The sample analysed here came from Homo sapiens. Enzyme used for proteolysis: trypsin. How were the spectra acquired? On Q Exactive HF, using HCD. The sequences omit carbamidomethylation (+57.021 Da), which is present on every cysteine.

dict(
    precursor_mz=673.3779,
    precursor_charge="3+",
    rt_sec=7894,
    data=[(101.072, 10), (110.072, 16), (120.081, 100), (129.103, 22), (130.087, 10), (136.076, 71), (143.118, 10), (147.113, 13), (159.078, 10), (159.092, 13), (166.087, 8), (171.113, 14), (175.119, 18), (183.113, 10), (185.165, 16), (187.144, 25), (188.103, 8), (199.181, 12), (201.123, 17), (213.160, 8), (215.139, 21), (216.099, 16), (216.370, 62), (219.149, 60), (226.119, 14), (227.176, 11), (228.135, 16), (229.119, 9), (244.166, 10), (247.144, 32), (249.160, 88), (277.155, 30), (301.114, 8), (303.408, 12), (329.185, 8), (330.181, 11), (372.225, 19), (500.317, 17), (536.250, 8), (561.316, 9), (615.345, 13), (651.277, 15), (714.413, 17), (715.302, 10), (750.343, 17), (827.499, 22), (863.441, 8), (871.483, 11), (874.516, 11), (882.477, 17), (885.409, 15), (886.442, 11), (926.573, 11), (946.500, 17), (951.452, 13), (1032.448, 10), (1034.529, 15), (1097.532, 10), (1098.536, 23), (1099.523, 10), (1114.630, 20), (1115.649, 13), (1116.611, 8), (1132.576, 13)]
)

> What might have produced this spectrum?
YIINTADISTVIVDKPQK
Estimated confidence: high, 99%
Next best: none close

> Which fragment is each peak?
101.07 [imm(Q)] | 129.10 [y1-H2O] | 130.09 [y1-NH3] | 136.08 [imm(Y)] | 147.11 [y1] | 249.16 [a2] | 277.16 [b2] | 372.23 [y3] | 500.32 [y4] | 615.35 [y5] | 714.41 [y6] | 827.50 [y7] | 871.48 [y16++] | 926.57 [y8] | 1114.63 [y10]

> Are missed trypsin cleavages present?
Missed sites: 0.

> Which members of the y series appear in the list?
y1, y3, y4, y5, y6, y7, y8, y10 and y16.

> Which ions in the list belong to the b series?
b2.

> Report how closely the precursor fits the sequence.
Computed m/z 673.3771, giving +1.1 ppm error.